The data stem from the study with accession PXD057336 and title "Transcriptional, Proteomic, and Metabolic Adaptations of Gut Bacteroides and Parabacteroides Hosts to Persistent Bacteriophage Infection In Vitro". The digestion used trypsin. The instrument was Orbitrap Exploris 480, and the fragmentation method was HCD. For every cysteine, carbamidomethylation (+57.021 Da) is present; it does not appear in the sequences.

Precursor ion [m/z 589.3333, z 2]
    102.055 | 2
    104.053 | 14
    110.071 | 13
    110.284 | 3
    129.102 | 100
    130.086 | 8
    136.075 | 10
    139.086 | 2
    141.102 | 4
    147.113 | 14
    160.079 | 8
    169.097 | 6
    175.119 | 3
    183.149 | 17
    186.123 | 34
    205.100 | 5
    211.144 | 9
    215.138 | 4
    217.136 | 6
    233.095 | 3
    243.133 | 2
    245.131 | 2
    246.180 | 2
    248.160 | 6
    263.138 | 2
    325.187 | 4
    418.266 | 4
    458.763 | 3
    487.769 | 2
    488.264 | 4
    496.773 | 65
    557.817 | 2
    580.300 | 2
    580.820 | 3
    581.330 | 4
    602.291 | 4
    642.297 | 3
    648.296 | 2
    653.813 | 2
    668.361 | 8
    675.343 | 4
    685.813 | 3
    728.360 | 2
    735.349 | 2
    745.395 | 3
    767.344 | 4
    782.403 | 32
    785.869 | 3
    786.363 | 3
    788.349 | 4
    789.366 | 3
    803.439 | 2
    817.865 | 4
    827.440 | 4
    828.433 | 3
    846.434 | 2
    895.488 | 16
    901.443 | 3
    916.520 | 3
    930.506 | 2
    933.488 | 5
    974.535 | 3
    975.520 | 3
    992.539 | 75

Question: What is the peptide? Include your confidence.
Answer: GKPLNSYGLTK
How sure: 0.99

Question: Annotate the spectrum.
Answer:
129.102  y1-H2O
130.086  y1-NH3
136.075  Y immonium
147.113  y1
169.097  b2-NH3
183.149  int. PL-CO
186.123  b2
211.144  int. PL
215.138  int. LT
248.160  y2
325.187  int. PLN
418.266  y4
487.769  y9-H2O++
488.264  y9-NH3++
496.773  y9++
580.820  precursor-NH3++
581.330  y5
668.361  y6
782.403  y7
895.488  y8
930.506  b9
974.535  y9-H2O
975.520  y9-NH3
992.539  y9

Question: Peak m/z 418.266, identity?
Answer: It is y4 at m/z 418.266: the last 4 residues (GLTK), charge 1+.

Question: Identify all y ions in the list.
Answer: y1, y2, y4, y5, y6, y7, y8 and y9.

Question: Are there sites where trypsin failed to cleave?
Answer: No missed cleavages.

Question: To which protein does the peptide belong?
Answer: DNA topoisomerase (ATP-hydrolyzing) (GAN93_25545, A0A7J5JCA4, Bacteroides thetaiotaomicron), residues 444 to 454 (other genes whose proteins hold it: 8).